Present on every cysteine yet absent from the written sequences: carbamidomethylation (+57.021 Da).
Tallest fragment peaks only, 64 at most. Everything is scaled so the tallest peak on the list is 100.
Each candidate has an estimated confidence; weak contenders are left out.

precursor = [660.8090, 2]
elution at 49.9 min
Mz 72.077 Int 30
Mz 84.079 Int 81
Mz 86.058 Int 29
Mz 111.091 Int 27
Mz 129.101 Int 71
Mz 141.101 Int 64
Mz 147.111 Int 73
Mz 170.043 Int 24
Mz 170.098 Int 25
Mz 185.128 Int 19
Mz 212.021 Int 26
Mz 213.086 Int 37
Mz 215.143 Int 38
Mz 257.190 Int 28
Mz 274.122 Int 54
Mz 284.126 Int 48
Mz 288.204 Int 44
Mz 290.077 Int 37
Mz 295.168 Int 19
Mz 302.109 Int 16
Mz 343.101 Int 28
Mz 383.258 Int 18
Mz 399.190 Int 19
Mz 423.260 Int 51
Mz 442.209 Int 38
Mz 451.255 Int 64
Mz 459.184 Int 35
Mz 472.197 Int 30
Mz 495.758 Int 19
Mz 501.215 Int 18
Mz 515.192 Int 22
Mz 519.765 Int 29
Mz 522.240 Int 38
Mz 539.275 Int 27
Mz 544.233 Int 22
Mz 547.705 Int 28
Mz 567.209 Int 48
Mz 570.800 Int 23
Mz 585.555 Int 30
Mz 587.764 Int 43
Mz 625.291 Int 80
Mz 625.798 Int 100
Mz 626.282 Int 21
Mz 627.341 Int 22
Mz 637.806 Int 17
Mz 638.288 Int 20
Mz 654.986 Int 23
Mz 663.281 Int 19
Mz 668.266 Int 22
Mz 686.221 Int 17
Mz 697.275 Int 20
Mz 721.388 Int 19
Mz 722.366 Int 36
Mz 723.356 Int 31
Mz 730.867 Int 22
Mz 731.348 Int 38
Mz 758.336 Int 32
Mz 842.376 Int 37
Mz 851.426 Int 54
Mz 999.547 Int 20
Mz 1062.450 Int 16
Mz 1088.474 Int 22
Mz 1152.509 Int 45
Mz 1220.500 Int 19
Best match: APDWESPDYLK - 0.99
Modified residues: none
Chemical formula: C61H85N13O20
Calculated monoisotopic mass: 1319.6034 Da
Precursor mass error: +0.0 ppm
Matched intensity: 30%
Bond coverage: 7 of 10
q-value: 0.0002
Source protein: Putative nitronate monooxygenase (L484_010808, W9SAP4)
Residues the ladder does not order: S6-D8, Y9-L10
Ion assignments: y10²⁺+i = 625.798, y10²⁺ = 625.291, y1 = 147.111, y1-H2O = 129.101, a2 = 141.101, y7 = 851.426, y3 = 423.260, b3 = 284.126, y9 = 1152.509, y6 = 722.366, b6-H2O = 668.266

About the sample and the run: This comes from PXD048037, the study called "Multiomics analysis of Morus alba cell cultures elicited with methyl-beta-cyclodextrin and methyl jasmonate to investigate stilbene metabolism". The analysed material came from Morus alba. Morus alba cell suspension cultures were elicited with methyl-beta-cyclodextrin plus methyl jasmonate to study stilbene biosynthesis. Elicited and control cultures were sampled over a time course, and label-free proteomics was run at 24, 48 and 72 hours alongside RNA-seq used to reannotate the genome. Sample conditions: material: suspension culture cells; extract: total protein, phenol extraction, tryptic digest. Proteolysis was carried out with trypsin. Instrument: 6550 iFunnel Q-TOF LC/MS, CID.